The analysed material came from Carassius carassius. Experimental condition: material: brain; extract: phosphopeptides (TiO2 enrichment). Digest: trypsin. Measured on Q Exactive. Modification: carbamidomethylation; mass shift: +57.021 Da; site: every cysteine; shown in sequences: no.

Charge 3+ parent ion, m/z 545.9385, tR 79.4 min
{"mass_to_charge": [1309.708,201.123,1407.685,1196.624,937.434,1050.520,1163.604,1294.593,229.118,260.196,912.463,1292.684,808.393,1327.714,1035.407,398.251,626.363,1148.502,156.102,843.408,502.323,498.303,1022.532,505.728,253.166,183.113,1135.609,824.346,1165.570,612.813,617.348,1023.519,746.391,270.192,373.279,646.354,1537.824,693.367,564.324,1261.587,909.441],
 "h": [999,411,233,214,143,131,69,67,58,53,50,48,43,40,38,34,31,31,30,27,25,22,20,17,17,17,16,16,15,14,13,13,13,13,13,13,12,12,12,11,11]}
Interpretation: DIIRQPS[Phospho]EDEIIK [0.99]
Modified residues: phosphorylation on S7; Monoisotopic mass: 1634.7917 Da; Precursor mass error: +1.2 ppm; Intensity explained: 74%; Measured neutral mass: 1634.794 Da; Residues the ladder does not order: D1-I2, P6-S7, I12-K13
Labelled peaks:
m/z 201.12: a2
m/z 229.12: b2
m/z 260.20: y2
m/z 270.19: int IR
m/z 373.28: y3
m/z 398.25: int IRQ
m/z 498.30: b4
m/z 502.32: y4
m/z 505.73: y8^2
m/z 617.35: y5
m/z 626.36: b5
m/z 746.39: y6
m/z 912.46: y8-98
m/z 1196.62: y10-98
m/z 1294.59: y10
m/z 1309.71: y11-98
m/z 1407.69: y11